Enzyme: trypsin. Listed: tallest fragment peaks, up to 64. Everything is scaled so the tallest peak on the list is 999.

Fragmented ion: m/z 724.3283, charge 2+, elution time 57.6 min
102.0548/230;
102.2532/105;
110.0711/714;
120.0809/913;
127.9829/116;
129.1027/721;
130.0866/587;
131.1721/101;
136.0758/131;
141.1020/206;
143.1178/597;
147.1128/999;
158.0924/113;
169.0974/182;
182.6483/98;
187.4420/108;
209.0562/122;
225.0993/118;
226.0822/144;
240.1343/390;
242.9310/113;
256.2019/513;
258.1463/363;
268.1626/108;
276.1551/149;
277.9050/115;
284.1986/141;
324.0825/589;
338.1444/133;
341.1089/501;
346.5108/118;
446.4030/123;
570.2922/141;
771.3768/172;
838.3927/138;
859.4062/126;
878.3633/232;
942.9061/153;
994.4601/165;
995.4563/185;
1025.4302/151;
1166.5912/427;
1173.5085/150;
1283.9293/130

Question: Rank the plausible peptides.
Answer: (pyro)-QNDLSHAEFFEK
Conf.: confident, 99%

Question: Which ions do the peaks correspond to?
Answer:
- 147.1128: y1
- 120.0809: immonium F
- 129.1027: y1-H2O
- 110.0711: immonium H
- 324.0825: b3-NH3
- 130.0866: y1-NH3
- 341.1089: b3
- 258.1463: y2-H2O
- 878.3633: b8
- 102.0548: immonium E
- 995.4563: y8 13C
- 994.4601: y8
- 1025.4302: b9
- 276.1551: y2
- 226.0822: b2
- 570.2922: y4
- 338.1444: internal HAE
- 209.0562: b2-NH3
- 225.0993: internal SH

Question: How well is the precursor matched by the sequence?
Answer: The mass error is +0.3 ppm, as the calculated m/z is 724.3281.

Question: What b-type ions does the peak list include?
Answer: b2, b3, b8 and b9.